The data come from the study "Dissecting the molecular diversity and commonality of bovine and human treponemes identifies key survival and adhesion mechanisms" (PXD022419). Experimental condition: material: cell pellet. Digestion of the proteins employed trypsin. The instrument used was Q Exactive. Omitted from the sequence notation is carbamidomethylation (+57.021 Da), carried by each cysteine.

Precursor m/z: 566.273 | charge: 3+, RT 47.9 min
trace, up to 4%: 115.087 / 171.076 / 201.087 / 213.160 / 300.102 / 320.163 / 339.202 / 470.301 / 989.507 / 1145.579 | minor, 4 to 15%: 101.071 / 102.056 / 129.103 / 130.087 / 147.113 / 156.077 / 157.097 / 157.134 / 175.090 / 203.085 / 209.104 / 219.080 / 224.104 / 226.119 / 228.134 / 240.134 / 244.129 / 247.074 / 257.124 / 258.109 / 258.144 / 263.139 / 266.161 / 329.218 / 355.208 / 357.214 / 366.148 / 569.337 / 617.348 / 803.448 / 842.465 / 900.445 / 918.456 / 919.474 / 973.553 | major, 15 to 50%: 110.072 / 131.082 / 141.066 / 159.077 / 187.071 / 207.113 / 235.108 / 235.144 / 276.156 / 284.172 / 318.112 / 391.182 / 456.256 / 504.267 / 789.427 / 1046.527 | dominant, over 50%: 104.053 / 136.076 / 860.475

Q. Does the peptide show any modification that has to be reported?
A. No modifications to list.

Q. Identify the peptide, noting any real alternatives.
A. ADMAYVGAEGYLTAHK - secure

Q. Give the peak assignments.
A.
102.06,immonium E
104.05,immonium M
110.07,immonium H
129.10,y1-H2O
130.09,y1-NH3
136.08,immonium Y
147.11,y1
157.10,internal VG
159.08,a2
175.09,internal MA-CO
187.07,b2
201.09,internal AE
203.09,internal MA
207.11,internal AY-CO
209.10,internal AH
219.08,internal DM-CO
228.13,internal VGA
235.11,internal AY
235.14,internal YV-CO
247.07,internal DM
258.11,internal GAE
263.14,internal YV
266.16,y2-H2O
284.17,y2
300.10,b3-H2O
318.11,b3
320.16,internal YVG
355.21,y3
366.15,internal MAY
456.26,y4
569.34,y5
789.43,y7
989.51,y9
1046.53,y10

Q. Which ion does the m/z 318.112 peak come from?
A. Ion b3 is the peak at m/z 318.112: the first 3 residues (ADM), charge 1+.